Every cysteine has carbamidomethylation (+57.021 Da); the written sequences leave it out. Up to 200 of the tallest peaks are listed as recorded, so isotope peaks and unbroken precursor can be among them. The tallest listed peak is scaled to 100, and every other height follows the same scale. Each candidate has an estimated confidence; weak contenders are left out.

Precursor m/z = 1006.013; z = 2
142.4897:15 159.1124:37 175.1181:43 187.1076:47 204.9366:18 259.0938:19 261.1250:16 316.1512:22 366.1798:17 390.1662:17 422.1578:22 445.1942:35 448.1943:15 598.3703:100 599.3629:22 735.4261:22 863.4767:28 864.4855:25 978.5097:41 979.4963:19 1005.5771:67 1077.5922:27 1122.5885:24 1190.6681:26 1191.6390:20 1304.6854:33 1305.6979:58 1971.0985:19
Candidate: SVEEYVNLVDQHPNVLR - 0.99
Elemental formula: C88H139N25O29; Intensity explained: 62%; Cleavages seen: 11 of 16; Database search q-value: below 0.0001; Neutral mass: 2010.011 Da; Order not shown by the fragments: S1-V2, Y5-V6, P13-L16
Ions assigned: {"598.37": "y5", "187.11": "b2", "175.12": "y1", "978.51": "y8", "159.11": "a2", "445.19": "b4", "1304.69": "y11", "863.48": "y7", "1077.59": "y9", "1190.67": "y10", "864.49": "y7 isotope", "316.15": "b3", "735.43": "y6", "422.16": "internal EEY", "259.09": "internal EE"}

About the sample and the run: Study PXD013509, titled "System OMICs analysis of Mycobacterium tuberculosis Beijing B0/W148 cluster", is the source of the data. Source organism: Mycobacterium tuberculosis. Sample conditions: material: cells; medium: Middlebrook 7H9 with OADC; extract: whole-cell lysate, in-gel trypsin digest. The protein sample was treated with trypsin for digestion. Note that the instrument was Q Exactive.